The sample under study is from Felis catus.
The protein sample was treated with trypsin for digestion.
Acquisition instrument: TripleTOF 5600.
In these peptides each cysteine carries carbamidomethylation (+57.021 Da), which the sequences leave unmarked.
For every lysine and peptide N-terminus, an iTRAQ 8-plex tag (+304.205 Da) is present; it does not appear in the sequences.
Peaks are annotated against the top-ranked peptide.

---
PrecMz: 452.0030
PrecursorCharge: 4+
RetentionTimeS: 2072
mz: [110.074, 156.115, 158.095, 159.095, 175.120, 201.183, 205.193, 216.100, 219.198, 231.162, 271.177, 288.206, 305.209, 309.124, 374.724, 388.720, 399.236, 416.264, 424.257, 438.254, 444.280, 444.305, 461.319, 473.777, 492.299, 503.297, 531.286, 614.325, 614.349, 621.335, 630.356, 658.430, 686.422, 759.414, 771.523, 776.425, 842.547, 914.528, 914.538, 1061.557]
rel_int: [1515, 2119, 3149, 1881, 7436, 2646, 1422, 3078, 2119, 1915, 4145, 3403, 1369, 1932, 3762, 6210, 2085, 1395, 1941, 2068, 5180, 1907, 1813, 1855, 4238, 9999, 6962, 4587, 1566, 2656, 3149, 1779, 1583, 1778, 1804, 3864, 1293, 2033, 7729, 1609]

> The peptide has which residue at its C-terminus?
R (arginine).

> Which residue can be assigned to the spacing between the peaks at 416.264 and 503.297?
The residue mass of serine (S) is 87.032, which matches the gap of 87.033.

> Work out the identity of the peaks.
175.12 -> y1 +R, 288.21 -> y2 +L, 416.26 -> y3 +Q, 503.30 -> y4 +S, 461.32 -> b1 +R, 231.16 -> b1++, 776.43 -> b3 +WE, 388.72 -> b3++, 438.25 -> b4++ +V, 473.78 -> b5++ +A, 1061.56 -> b6 +D, 531.29 -> b6++, 759.41 -> b10++, 158.10 -> y1-NH3, 271.18 -> y2-NH3, 399.24 -> y3-NH3, 614.33 -> y5-NH3, 630.36 -> b2-NH3, 216.10 -> int. QS, 159.10 -> imm(W)

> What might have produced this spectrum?
RWEVADLQSQLR
Confidence: 99%

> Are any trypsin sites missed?
Yes, 1: after R1.

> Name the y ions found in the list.
y1, y2, y3 and y4.

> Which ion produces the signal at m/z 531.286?
Assignment for m/z 531.286: b6++, i.e. the first 6 residues (RWEVAD), charge 2+.

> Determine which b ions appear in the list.
b1, b3, b4, b5, b6 and b10.